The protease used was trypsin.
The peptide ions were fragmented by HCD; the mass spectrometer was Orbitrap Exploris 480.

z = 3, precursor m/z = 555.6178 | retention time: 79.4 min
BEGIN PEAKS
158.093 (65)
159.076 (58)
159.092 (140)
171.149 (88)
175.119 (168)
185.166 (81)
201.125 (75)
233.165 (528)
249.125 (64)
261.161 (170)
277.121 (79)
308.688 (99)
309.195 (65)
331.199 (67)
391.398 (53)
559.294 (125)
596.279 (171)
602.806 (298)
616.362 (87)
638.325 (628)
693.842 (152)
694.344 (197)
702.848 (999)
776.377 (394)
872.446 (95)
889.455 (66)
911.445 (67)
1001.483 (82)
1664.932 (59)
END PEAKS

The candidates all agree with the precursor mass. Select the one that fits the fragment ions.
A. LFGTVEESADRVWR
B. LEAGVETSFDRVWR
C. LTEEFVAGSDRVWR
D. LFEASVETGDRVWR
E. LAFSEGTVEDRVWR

It is D, LFEASVETGDRVWR. The b and y ions that match come to 7 for A, 4 for B, 4 for C, 10 for D and 5 for E.

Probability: 0.99
Ion assignments:
| m/z | ion |
|---|---|
| 158.093 | y1-NH3 |
| 159.076 | internal AS |
| 159.092 | W immonium |
| 175.119 | y1 |
| 233.165 | a2 |
| 249.125 | internal FE-CO |
| 261.161 | b2 |
| 277.121 | internal FE |
| 308.688 | y4^2 |
| 559.294 | y9^2 |
| 602.806 | y10^2 |
| 616.362 | y4 |
| 638.325 | y11^2 |
| 693.842 | y12-H2O^2 |
| 694.344 | y12-NH3^2 |
| 702.848 | y12^2 |
| 776.377 | b7 |
| 872.446 | y7-NH3 |
| 889.455 | y7 |
| 1001.483 | y8-NH3 |